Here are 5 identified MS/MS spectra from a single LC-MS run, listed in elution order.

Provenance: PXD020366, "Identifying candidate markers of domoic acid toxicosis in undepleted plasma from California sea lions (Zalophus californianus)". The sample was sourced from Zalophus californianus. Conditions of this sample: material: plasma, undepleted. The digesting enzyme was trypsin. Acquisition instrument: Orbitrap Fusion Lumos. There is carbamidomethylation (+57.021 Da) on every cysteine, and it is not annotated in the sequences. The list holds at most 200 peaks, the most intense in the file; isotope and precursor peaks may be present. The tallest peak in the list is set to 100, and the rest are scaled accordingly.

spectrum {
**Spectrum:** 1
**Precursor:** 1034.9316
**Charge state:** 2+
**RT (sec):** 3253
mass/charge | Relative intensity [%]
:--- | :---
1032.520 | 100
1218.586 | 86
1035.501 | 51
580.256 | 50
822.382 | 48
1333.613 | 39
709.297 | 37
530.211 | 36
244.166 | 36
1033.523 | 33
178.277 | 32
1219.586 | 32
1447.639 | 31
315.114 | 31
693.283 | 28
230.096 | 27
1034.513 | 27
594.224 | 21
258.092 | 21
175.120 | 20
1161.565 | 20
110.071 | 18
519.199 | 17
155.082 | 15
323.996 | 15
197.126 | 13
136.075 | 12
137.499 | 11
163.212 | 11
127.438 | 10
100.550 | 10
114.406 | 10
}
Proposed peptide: CGPCFNN(+0.98)GEPILEGTSCR
Certainty: very likely
Peak assignments: y1 (175.120) | y5 (580.256) | y6 (709.297) | y7 (822.382) | y9 (1032.520) | y10 (1161.565) | y11 (1218.586) | y12 (1333.613) | b3 (315.114) | internal-GP (155.082) | internal-PC-CO (230.096) | internal-PC (258.092) | y9 isotope (1033.523) | y11 isotope (1219.586)

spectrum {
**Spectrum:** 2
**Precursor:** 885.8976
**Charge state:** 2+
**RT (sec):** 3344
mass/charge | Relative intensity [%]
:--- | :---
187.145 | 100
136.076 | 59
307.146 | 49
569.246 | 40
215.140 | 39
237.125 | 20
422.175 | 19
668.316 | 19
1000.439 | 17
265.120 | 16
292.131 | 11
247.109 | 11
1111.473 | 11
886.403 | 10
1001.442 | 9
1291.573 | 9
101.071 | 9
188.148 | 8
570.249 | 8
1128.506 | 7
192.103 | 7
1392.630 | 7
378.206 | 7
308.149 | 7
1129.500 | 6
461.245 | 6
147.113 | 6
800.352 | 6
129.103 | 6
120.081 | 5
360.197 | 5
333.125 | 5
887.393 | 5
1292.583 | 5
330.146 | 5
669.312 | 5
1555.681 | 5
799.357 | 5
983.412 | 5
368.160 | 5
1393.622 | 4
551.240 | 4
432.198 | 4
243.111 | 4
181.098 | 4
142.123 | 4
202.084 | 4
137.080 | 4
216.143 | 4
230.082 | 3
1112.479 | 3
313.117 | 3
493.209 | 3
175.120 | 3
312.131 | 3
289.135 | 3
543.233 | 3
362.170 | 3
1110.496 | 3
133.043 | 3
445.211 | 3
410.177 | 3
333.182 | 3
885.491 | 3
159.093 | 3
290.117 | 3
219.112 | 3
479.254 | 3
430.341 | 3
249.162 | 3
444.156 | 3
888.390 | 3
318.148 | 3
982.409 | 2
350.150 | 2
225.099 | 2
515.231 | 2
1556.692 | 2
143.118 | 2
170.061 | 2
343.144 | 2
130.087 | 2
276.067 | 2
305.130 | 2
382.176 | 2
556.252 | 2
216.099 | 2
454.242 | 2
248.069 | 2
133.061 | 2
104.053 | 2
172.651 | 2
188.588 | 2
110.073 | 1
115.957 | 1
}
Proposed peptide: TIYTYQNSMVFDCK with an M+1 precursor
Certainty: near certain
Peak assignments: y1 (147.113) | y2 (307.146) | y3 (422.175) | y4 (569.246) | y5 (668.316) | y6 (799.357) | y8 (1000.439) | y9 (1128.506) | y10 (1291.573) | y11 (1392.630) | y12 (1555.681) | b2 (215.140) | b3 (378.206) | b4 (479.254) | y1-H2O (129.103) | y1-NH3 (130.087) | y2-H2O (289.135) | y2-NH3 (290.117) | y4-H2O (551.240) | y8-H2O (982.409) | y8-NH3 (983.412) | y9-H2O (1110.496) | y9-NH3 (1111.473) | b3-H2O (360.197) | b4-H2O (461.245) | a2 (187.145) | internal-NS (202.084) | internal-YT-CO (237.125) | internal-QN (243.111) | internal-YT-H2O (247.109) | internal-YT (265.120) | internal-DC (276.067) | internal-YQ (292.131) | internal-QNS (330.146) | internal-NSM (333.125) | internal-NSMV (432.198) | internal-YQNS (493.209) | Imm-Q (101.071) | Imm-M (104.053) | Imm-F (120.081) | Imm-C(cam) (133.043) | Imm-Y (136.076) | Imm-Y isotope (137.080) | a2 isotope (188.148) | b2 isotope (216.143) | y2 isotope (308.149) | y4 isotope (570.249) | y8 isotope (1001.442) | y9-NH3 isotope (1112.479) | y9 isotope (1129.500) | y10 isotope (1292.583) | y11 isotope (1393.622) | y12 isotope (1556.692)

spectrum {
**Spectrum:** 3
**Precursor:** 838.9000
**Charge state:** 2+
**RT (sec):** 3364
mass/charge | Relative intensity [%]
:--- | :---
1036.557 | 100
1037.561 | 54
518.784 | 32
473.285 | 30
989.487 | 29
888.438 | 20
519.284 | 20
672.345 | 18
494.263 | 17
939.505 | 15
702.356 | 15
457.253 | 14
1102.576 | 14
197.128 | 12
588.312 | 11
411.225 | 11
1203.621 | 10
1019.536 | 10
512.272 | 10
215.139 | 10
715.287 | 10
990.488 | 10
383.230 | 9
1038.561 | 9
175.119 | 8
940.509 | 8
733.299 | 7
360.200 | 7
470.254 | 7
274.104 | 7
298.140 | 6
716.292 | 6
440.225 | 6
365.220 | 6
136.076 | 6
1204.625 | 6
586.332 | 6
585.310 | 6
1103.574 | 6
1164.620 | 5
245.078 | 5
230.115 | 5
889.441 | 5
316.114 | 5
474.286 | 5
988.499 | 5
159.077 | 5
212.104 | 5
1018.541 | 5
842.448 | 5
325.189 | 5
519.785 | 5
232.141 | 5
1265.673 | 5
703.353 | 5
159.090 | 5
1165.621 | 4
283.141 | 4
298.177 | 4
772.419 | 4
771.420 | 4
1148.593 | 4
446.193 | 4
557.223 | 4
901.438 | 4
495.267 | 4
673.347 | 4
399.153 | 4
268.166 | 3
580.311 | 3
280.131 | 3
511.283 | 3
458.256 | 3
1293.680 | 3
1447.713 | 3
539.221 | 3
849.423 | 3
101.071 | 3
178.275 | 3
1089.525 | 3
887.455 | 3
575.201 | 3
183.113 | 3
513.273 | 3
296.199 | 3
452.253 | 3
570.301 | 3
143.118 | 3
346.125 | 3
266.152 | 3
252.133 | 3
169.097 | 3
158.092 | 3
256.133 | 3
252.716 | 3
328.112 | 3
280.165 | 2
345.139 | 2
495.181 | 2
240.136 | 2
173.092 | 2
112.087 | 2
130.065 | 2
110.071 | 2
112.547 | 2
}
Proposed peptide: ASADETLTWNN(+0.98)LQGR
Certainty: very likely
Peak assignments: y1 (175.119) | y2 (232.141) | y3 (360.200) | y4 (473.285) | y5 (588.312) | y6 (702.356) | y7 (888.438) | y8 (989.487) | y9 (1102.576) | y10 (1203.621) | b2 (159.077) | b3 (230.115) | b4 (345.139) | y1-NH3 (158.092) | b3-H2O (212.104) | b6-H2O (557.223) | internal-SAD (274.104) | internal-ADE (316.114) | internal-DET (346.125) | Imm-Q (101.071) | Imm-R-NH3 (112.087) | Imm-W (159.090) | y4 isotope (474.286) | y6 isotope (703.353) | y7 isotope (889.441) | y8 isotope (990.488) | y9 isotope (1103.574) | y10 isotope (1204.625)

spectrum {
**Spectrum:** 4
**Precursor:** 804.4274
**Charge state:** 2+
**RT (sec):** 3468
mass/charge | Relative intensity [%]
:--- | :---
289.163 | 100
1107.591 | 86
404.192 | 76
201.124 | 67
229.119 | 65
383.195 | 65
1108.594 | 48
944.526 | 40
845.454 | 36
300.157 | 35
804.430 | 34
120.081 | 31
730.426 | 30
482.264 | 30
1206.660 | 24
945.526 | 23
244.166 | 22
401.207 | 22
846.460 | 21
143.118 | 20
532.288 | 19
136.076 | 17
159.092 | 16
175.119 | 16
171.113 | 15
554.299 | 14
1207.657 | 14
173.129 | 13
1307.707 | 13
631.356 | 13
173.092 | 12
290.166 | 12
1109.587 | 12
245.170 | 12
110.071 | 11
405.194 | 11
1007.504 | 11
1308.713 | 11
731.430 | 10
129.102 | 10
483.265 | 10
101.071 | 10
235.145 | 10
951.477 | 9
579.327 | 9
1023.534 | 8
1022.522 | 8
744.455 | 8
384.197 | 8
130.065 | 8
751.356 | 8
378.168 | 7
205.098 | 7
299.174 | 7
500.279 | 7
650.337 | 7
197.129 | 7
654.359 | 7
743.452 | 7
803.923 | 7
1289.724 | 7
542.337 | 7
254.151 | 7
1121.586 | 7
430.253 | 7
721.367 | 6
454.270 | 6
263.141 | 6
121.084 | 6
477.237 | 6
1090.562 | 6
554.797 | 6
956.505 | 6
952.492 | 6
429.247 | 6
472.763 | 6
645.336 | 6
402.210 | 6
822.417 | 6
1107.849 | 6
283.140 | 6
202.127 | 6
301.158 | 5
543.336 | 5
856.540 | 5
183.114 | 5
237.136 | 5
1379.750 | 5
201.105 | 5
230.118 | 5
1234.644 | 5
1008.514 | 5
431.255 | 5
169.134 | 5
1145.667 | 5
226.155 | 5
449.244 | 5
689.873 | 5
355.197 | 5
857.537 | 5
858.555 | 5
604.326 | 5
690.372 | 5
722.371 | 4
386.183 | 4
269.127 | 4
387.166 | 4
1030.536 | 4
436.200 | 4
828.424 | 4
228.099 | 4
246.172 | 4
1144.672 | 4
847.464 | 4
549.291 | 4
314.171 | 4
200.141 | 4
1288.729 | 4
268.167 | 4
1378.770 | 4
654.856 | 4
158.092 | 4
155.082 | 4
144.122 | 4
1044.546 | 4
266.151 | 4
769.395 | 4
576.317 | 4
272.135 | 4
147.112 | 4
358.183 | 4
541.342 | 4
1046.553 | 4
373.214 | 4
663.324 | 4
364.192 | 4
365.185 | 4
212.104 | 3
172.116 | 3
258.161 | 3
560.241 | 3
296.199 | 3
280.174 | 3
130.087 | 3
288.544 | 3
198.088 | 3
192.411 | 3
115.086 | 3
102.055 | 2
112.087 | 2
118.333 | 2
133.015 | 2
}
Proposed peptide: DLATVYVDVVKDGGR with an M+1 precursor
Certainty: near certain
Peak assignments: y1 (175.119) | y3 (289.163) | y4 (404.192) | y5 (532.288) | y6 (631.356) | y7 (730.426) | y8 (845.454) | y9 (944.526) | y9^2 (472.763) | y10 (1107.591) | y10^2 (554.299) | y11 (1206.660) | y12 (1307.707) | y12^2 (654.359) | y13^2 (689.873) | b2 (229.119) | b3 (300.157) | b4 (401.207) | b5 (500.279) | y1-NH3 (158.092) | y3-NH3 (272.135) | y4-H2O (386.183) | y4-NH3 (387.166) | y8-NH3 (828.424) | y10-NH3 (1090.562) | b4-H2O (383.195) | b5-H2O (482.264) | b6-H2O (645.336) | a2 (201.124) | internal-AT-H2O (155.082) | internal-AT (173.092) | internal-VY-CO (235.145) | internal-VY (263.141) | internal-VDV (314.171) | internal-TVY (364.192) | internal-YVD (378.168) | internal-VYVD (477.237) | Imm-R-NH3 (112.087) | Imm-Y (136.076) | a2 isotope (202.127) | y3 isotope (290.166) | b3 isotope (301.158) | b4-H2O isotope (384.197) | b4 isotope (402.210) | y4 isotope (405.194) | b5-H2O isotope (483.265) | y10^2 isotope (554.797) | y12^2 isotope (654.856) | y13^2 isotope (690.372) | y7 isotope (731.430) | y8 isotope (846.460) | y8 2nd isotope (847.464) | y9 isotope (945.526) | y10 isotope (1108.594) | y11 isotope (1207.657) | y12 isotope (1308.713)

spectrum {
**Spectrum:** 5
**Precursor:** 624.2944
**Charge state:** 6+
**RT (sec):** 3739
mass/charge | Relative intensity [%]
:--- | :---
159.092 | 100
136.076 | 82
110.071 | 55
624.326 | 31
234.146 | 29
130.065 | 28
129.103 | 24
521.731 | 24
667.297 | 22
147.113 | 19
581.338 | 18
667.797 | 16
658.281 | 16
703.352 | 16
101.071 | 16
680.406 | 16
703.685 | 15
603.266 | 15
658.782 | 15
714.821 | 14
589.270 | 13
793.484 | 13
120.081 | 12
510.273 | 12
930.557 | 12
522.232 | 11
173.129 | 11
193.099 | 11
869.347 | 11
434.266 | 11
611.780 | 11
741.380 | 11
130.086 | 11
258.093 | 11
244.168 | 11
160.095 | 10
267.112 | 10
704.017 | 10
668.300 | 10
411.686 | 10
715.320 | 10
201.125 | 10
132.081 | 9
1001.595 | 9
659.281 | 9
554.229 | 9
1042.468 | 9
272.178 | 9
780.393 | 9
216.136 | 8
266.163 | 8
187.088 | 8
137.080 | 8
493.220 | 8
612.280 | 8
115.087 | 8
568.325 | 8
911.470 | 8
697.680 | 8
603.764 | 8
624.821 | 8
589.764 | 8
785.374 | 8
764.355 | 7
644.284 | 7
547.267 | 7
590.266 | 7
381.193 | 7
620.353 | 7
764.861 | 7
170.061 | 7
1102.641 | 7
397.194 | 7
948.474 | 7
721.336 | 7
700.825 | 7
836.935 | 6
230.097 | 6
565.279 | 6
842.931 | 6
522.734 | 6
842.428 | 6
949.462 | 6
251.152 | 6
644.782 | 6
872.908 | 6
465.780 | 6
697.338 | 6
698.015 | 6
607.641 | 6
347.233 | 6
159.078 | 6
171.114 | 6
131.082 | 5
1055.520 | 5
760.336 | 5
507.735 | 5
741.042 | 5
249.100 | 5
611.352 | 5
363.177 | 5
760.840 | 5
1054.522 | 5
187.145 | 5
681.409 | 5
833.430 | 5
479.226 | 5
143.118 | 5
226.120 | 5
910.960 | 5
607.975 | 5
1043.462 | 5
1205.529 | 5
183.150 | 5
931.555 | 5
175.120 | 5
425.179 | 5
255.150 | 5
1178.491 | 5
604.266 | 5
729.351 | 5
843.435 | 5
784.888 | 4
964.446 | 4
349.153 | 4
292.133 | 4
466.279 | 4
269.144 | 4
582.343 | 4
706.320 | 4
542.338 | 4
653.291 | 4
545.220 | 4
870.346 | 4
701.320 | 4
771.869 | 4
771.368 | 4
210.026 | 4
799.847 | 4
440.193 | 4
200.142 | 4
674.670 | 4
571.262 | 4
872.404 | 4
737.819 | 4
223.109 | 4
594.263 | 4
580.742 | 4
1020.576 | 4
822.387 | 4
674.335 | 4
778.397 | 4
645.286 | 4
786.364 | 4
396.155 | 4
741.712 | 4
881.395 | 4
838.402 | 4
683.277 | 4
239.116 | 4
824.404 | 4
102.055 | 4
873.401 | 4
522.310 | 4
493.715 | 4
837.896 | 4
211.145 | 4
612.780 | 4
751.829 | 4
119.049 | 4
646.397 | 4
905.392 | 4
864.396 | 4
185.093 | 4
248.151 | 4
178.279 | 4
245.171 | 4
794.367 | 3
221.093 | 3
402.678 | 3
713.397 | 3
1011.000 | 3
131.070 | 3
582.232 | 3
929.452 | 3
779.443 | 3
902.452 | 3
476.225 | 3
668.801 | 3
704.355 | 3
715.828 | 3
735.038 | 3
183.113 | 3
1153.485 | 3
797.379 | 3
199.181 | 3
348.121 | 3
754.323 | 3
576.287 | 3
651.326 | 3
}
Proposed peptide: HKDPSPCYGYQWLSAEHEEADHTAHLVFSLSK with an M+1 precursor
Certainty: near certain
Peak assignments: y1 (147.113) | y2 (234.146) | y3 (347.233) | y4 (434.266) | y5 (581.338) | y6 (680.406) | y7 (793.484) | y8 (930.557) | y8^2 (465.780) | y9 (1001.595) | y10 (1102.641) | y11^2 (620.353) | y13^2 (713.397) | y15^2 (842.428) | y16^2 (910.960) | y16^3 (607.641) | y18^2 (1011.000) | y18^3 (674.335) | y19^2 (1054.522) | y19^3 (703.352) | y20^3 (741.042) | b2 (266.163) | b3 (381.193) | b5 (565.279) | b7^2 (411.686) | b8^2 (493.220) | b9 (1042.468) | b9^2 (521.731) | b10 (1205.529) | b10^2 (603.266) | b11^2 (667.297) | b12^2 (760.336) | y1-H2O (129.103) | y1-NH3 (130.086) | y2-H2O (216.136) | y11-H2O^2 (611.352) | y15-H2O^2 (833.430) | y16-NH3^2 (902.452) | b2-H2O (248.151) | b3-H2O (363.177) | b5-H2O (547.267) | b7-H2O^2 (402.678) | b10-H2O^2 (594.263) | b11-H2O^2 (658.281) | b12-NH3^2 (751.829) | internal-SA-CO (131.082) | internal-SA (159.078) | internal-LS-CO (173.129) | internal-LS-H2O (183.113) | internal-PS (185.093) | internal-YG-CO (193.099) | internal-LS (201.125) | internal-YG (221.093) | internal-PC-CO (230.097) | internal-HT (239.116) | internal-EH-H2O (249.100) | internal-HL (251.152) | internal-PC (258.093) | internal-EH (267.112) | internal-YQ (292.133) | internal-GYQ (349.153) | internal-EHE (396.155) | Imm-Q (101.071) | Imm-E (102.055) | Imm-H (110.071) | Imm-F (120.081) | Imm-Y (136.076) | Imm-W (159.092) | Imm-Y isotope (137.080) | Imm-W isotope (160.095) | y8^2 isotope (466.279) | b9^2 isotope (522.232) | b9^2 2nd isotope (522.734) | y5 isotope (582.343) | b10^2 isotope (603.764) | b10^2 2nd isotope (604.266) | y16^3 isotope (607.975) | b11-H2O^2 isotope (658.782) | b11-H2O^2 2nd isotope (659.281) | b11^2 isotope (667.797) | b11^2 2nd isotope (668.300) | b11^2 3rd isotope (668.801) | y18^3 isotope (674.670) | y6 isotope (681.409) | y19^3 isotope (703.685) | y19^3 2nd isotope (704.017) | y19^3 3rd isotope (704.355) | y20^3 isotope (741.380) | y20^3 2nd isotope (741.712) | b12^2 isotope (760.840) | y15^2 isotope (842.931) | y15^2 2nd isotope (843.435) | y8 isotope (931.555)